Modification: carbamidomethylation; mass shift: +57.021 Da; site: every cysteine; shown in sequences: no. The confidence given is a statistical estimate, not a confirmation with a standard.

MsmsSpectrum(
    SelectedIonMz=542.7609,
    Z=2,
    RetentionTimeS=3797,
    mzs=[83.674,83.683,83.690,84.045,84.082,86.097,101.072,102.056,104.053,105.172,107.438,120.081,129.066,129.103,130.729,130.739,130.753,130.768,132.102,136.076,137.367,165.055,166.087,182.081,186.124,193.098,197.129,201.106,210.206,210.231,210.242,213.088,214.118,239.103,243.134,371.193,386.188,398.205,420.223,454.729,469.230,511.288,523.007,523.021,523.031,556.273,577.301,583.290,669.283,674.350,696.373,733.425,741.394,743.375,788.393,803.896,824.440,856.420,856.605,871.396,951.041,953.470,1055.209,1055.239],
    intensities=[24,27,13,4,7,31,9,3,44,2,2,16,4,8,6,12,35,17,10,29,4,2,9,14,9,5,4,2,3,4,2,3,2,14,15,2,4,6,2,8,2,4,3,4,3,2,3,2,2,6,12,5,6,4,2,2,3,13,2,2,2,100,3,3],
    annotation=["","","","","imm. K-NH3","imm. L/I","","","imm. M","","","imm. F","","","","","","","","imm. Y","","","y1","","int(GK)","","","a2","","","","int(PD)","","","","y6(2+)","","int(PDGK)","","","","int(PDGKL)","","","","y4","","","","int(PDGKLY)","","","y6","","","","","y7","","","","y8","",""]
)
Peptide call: MPDGKLYNF
How sure: 99%
Modified residues: none; Explained intensity: 48%; Backbone bonds with an ion: 5 of 8; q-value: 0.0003; Protein match: Zinc finger MYM-type protein 2 (ZMYM2, Q9UBW7); Organism: Homo sapiens

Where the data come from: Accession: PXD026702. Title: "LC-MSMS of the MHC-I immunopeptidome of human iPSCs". Species: Homo sapiens. These are peptides measured without any protease digest. Source instrument: Q Exactive HF.